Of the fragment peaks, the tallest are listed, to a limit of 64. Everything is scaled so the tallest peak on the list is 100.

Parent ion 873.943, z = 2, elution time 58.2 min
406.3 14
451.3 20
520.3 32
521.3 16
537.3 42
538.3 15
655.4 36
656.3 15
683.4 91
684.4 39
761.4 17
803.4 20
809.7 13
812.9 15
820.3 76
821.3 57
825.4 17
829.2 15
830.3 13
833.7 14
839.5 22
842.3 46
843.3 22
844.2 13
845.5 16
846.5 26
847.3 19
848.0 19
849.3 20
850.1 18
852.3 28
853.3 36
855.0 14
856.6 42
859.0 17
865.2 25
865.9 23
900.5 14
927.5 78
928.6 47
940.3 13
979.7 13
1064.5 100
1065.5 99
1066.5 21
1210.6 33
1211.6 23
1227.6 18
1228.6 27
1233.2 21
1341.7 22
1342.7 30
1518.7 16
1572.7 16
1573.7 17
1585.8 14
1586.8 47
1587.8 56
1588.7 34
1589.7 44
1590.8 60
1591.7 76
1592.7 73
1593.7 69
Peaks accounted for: 1064.5 is y9, 683.4 is b3, 927.5 is b5, 820.3 is y7, 928.6 is b5 13C, 537.3 is y4, 684.4 is b3 13C, 655.4 is a3, 1210.6 is b8, 520.3 is b2, 865.2 is p-18^2, 1211.6 is b8 13C, 1341.7 is y11, 803.4 is y7-17, 1227.6 is y10, 1573.7 is b11 13C, 1572.7 is b11, 538.3 is y4 13C, 406.3 is b1
Best match: [+304.2071]-TNYPFPGETFNR [high]
Modified residues: a TMTpro tag on the N-terminus | Chemical formula: C74[13C]7H116N18[15N]2O23 | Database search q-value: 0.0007 | Neutral mass: 1745.871 Da | Cleavage: one end was not made by the enzyme

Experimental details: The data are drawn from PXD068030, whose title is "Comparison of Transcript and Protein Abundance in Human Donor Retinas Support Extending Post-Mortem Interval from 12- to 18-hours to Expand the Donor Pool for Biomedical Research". The specimen is from Homo sapiens. Conditions of this sample: material: retina (macular punch inferior to fovea); mixed in multiplex: post-mortem interval 12 h and 18 h, 7 donors; fraction: high pH fraction 24% acetonitrile. Cleavage enzyme: trypsin. Instrument used: Orbitrap Eclipse. Fragmentation used: CID. Fragment masses are of low resolution, good to about 0.5 m/z.